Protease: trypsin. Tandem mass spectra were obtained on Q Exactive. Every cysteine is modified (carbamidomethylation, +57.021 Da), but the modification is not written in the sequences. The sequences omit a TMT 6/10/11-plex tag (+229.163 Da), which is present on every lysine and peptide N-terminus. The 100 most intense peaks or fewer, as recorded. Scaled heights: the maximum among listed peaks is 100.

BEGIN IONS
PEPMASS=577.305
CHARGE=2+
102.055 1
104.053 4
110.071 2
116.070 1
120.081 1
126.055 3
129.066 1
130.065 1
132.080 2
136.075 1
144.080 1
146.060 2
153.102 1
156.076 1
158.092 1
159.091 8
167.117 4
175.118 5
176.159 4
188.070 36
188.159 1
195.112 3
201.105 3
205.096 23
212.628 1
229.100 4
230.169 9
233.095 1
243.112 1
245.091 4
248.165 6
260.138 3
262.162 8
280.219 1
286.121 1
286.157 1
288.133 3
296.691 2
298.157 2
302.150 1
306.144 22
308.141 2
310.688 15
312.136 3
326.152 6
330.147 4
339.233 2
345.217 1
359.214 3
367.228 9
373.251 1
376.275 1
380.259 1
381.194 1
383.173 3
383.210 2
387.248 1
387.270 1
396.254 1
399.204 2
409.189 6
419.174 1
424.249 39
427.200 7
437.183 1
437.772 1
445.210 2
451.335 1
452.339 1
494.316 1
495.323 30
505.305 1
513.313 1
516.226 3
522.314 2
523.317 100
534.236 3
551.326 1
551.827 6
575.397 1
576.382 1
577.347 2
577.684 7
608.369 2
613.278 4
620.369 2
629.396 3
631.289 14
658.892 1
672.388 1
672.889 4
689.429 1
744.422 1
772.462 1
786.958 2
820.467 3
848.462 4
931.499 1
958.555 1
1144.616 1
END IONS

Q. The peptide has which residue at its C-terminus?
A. Tryptophan, symbol W.

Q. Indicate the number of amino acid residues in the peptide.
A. It contains 8 residues.

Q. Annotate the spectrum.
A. 104.053 imm M | 110.071 imm H | 159.091 imm W | 167.117 internal-PP-CO | 195.112 internal-PP | 201.105 internal-PM-CO | 205.096 y1 | 229.100 internal-PM | 230.169 whole tag | 233.095 internal-MT | 288.133 y2-H2O | 306.144 y2 | 310.688 b4++ | 312.136 internal-PMT-H2O | 326.152 internal-PPM | 330.147 internal-PMT | 339.233 a1 | 359.214 b5++ | 367.228 b1 | 396.254 a2 | 419.174 y3-H2O | 424.249 b2 | 427.200 internal-PPMT | 437.183 y3 | 495.323 a3 | 505.305 b3-H2O | 516.226 y4-H2O | 523.317 b3 | 534.236 y4 | 613.278 y5-H2O | 620.369 b4 | 631.289 y5 | 820.467 a6 | 848.462 b6 | 931.499 b7-H2O

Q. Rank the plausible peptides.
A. HGVPPMTW
Confidence in the match: secure, 99%